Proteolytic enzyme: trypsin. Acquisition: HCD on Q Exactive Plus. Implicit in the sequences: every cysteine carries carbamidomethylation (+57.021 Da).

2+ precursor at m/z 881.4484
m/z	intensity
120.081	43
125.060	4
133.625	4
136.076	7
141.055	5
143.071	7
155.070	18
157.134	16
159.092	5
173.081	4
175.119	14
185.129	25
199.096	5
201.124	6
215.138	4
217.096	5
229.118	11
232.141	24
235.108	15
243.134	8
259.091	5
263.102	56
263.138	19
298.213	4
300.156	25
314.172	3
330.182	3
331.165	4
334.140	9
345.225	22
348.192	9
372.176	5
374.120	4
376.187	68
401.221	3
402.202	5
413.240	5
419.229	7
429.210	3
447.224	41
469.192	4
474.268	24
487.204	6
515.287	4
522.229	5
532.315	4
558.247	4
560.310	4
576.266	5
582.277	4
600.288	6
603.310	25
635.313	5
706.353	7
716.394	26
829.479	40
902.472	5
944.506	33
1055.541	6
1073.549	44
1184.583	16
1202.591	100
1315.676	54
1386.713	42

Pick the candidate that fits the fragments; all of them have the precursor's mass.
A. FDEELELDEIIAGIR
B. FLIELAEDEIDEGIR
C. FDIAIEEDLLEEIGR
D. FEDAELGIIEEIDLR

Choice C, FDIAIEEDLLEEIGR. Number of matched b and y ions: 3 for A, 3 for B, 16 for C and 1 for D.

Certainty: confident
Peak assignments:
y10: 1202.591
b3: 376.187
b2: 263.102
y11: 1315.676
y9: 1073.549
imm. F: 120.081
y12: 1386.713
b4: 447.224
y7: 829.479
y8: 944.506
y6: 716.394
DIA internal: 300.156
IA internal: 185.129
y5: 603.310
y2: 232.141
y4: 474.268
y3: 345.225
y10-H2O: 1184.583
IA-CO internal: 157.134
a2: 235.108
y1: 175.119
DI internal: 229.118
a3: 348.192
IE internal: 243.134
a4: 419.229
y9-H2O: 1055.541
DI-CO internal: 201.124
IEED internal: 487.204
IEE internal: 372.176
DIAI internal: 413.240
EE internal: 259.091
b5: 560.310
IE-CO internal: 215.138
a5: 532.315
EED internal: 374.120
IAI internal: 298.213
AIE internal: 314.172
b4-H2O: 429.210